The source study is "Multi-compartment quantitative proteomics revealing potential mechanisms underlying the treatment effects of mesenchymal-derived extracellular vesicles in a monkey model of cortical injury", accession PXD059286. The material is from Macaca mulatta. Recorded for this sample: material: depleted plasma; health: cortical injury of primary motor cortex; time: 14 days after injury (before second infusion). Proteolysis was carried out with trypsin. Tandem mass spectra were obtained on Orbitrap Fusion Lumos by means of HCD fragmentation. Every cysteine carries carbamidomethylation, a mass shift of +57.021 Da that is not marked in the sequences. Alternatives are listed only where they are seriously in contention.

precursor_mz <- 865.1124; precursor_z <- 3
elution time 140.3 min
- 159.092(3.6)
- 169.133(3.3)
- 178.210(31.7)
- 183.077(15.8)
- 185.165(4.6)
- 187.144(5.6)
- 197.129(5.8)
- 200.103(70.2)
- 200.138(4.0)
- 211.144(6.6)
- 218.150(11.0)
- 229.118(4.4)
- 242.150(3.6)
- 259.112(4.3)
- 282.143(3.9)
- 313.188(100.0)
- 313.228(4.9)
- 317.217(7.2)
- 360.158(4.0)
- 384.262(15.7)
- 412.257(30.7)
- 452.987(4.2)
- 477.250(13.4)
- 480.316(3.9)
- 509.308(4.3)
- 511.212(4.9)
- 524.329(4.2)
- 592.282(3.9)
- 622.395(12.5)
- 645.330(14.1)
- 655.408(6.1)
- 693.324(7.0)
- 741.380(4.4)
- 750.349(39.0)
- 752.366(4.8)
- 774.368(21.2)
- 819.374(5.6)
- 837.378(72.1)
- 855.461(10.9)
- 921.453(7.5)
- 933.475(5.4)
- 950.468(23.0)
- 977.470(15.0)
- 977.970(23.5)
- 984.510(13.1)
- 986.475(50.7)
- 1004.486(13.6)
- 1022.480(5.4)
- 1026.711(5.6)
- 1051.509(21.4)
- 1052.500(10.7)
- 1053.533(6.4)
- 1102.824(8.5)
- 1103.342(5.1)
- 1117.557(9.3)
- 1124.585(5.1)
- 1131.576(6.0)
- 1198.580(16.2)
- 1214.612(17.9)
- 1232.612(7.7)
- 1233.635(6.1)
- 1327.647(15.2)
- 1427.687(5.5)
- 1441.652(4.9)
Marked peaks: 218.150 y2; 317.217 y3; 477.250 y4; 592.282 y5; 693.324 y6; 750.349 y7; 837.378 y8; 950.468 y9; 1051.509 y10; 1198.580 y11; 986.475 y18^2; 200.103 b2; 313.188 b3; 412.257 b4; 509.308 b5; 622.395 b6; 200.138 y2-H2O; 819.374 y8-H2O; 977.470 y18-H2O^2; 977.970 y18-NH3^2; 183.077 b2-NH3; 384.262 a4; 169.133 internal VP-CO; 197.129 internal VP; 211.144 internal PL; 229.118 internal VE; 242.150 internal QL; 282.143 internal PPS; 645.330 internal PPSTYV
Candidate peptides: {"AQLVPLPPSTYVEFTISGTDCVAK": 0.99}
Mods: only the fixed ones | Chemical formula: C117H185N27O37S | Monoisotopic mass: 2592.3145 Da | Precursor error: +0.3 ppm | Bond coverage: 15 of 23 | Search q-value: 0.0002 | Precursor neutral mass: 2592.315 Da | Stretches of unproven order: A1-Q2, P7-E13, A23-K24